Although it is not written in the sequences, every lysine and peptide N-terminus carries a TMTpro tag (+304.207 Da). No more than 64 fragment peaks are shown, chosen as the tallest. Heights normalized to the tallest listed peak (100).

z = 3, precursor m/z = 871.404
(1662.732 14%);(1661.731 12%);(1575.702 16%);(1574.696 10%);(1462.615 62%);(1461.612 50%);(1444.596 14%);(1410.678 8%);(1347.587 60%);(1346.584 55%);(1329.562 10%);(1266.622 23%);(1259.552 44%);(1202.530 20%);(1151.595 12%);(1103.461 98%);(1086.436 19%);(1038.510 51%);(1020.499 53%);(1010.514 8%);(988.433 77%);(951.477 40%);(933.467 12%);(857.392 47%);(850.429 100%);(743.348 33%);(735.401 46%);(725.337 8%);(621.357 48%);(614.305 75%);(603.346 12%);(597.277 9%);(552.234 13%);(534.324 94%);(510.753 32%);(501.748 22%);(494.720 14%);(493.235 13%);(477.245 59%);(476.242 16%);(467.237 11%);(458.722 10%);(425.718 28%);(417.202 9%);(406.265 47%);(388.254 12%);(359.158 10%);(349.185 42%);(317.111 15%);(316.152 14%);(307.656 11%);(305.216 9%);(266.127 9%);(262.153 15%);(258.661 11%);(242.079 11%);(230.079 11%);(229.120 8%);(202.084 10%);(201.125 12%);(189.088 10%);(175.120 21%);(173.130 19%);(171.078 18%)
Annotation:
175.120,y1
262.153,y2
349.185,y3
477.245,y4
614.305,y5
307.656,y5^2+
743.348,y6
857.392,y7
988.433,y8
494.720,y8^2+
1103.461,y9
552.234,y9^2+
1202.530,y10
1259.552,y11
1346.584,y12
1461.612,y13
1574.696,y14
1661.731,y15
406.265,b1
534.324,b2
621.357,b3
735.401,b4
850.429,b5
951.477,b6
1038.510,b7
1151.595,b8
1266.622,b9
1410.678,b11
597.277,y5-NH3
725.337,y6-H2O
1086.436,y9-NH3
1329.562,y12-NH3
1444.596,y13-NH3
603.346,b3-H2O
933.467,b6-H2O
1020.499,b7-H2O
1010.514,a7
171.078,internal-TS-H2O
173.130,internal-SL-CO
189.088,internal-TS
201.125,internal-SL
202.084,internal-SN
229.120,internal-LD
230.079,internal-ND
266.127,internal-HQ
316.152,internal-SLD
317.111,internal-SND
359.158,internal-DSGV
417.202,internal-DTSL
305.216,tag ion
1347.587,y12 iso1
1462.615,y13 iso1
1575.702,y14 iso1
1662.732,y15 iso1
Suggested sequence: TQSNDTSLDSGVDMNEHQSSR
Estimated probability: 0.99
Mods: only the fixed ones; Calculated monoisotopic mass: 2611.1741 Da; Bonds covered: 20 of 20; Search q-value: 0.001; Protein: Protein FAM171B (Fam171b, Q14CH0); Protein's organism: Mus musculus

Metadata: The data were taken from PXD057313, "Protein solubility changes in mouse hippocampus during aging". Organism: Mus musculus. Experimental condition: run type: fraction series; material: hippocampus; fraction: 10. Peptides were produced with trypsin as the protease. MS instrument: Orbitrap Exploris 480 | fragmentation: HCD.